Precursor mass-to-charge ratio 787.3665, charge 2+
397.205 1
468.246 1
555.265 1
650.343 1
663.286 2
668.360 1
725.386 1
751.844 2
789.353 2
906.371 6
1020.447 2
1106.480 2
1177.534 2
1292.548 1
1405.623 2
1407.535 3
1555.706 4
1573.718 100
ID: APLDASIGADADSGEGK
ID confidence: 99%
Mods: none
Elemental formula: C64H104N18O28
Calculated monoisotopic mass: 1572.7267 Da
Share of listed intensity explained: 93%
Cleavages seen: 9 of 16
Neutral mass: 1572.718 Da
Interpreted peaks:
1573.72: prec
906.37: y10
1405.62: y15
1106.48: y12
1177.53: y13
751.84: y16^2+
663.29: y7
555.27: b6
725.39: b8
1292.55: y14
468.25: b5
650.34: b7-H2O
668.36: b7
397.21: b4

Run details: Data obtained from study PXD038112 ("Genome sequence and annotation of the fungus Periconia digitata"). Species sampled: Periconia digitata. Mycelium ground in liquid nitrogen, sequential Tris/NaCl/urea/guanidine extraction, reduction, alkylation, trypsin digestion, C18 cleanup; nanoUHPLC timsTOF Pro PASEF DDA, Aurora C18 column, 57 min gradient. Sample details: strain: Y3 (CNCM I-4278); material: mycelium. Digestion enzyme: trypsin. Mass spectrometer: timsTOF Pro.